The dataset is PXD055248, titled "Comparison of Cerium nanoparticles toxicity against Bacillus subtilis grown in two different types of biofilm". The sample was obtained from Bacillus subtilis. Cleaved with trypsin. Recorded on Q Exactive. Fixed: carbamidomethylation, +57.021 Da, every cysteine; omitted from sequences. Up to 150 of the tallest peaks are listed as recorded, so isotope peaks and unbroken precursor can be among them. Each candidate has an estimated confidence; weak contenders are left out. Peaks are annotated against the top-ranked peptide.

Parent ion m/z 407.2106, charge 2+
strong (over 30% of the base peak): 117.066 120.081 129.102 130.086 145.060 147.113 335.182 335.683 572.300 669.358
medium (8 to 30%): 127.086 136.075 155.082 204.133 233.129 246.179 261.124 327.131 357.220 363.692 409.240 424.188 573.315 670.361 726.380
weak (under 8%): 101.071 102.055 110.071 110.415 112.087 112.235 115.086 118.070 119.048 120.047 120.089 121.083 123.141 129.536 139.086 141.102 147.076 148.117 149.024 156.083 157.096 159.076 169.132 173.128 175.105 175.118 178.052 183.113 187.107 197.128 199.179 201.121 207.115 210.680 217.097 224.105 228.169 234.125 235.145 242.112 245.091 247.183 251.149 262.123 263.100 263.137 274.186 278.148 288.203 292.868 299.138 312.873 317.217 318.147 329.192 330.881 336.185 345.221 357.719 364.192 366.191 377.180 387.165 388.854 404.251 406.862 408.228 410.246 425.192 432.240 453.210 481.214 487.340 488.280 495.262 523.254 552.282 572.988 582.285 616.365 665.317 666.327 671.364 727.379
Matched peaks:
mz,ion
147.113,y1 +K
246.179,y2 +V
409.240,y3 +Y
572.300,y4 +Y
669.358,y5 +P
335.182,y5++
726.380,y6 +G
363.692,y6++
145.060,b2 +SG
242.112,b3 +P
129.102,y1-H2O
130.086,y1-NH3
228.169,y2-H2O
278.148,y4-NH3++
224.105,b3-H2O
387.165,b4-H2O
117.066,a2
127.086,int. GP-CO
155.082,int. GP
233.129,int. PY-CO
235.145,int. YV-CO
261.124,int. PY
263.137,int. YV
299.138,int. YY-CO
327.131,int. YY
523.254,int. PYYV
136.075,Y immonium
118.070,a2 isotope
148.117,y1 isotope
247.183,y2 isotope
335.683,y5++ isotope
336.185,y5++ 2nd isotope
364.192,y6++ isotope
410.246,y3 isotope
670.361,y5 isotope
671.364,y5 2nd isotope
727.379,y6 isotope
Possible sequences:
  SGPYYVK (99%)
Formula: C39H56N8O11 | Explained intensity: 73% | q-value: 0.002 | Species: Bacillus subtilis | Observed mass: 812.407 Da | Cleavage: one end was not made by the enzyme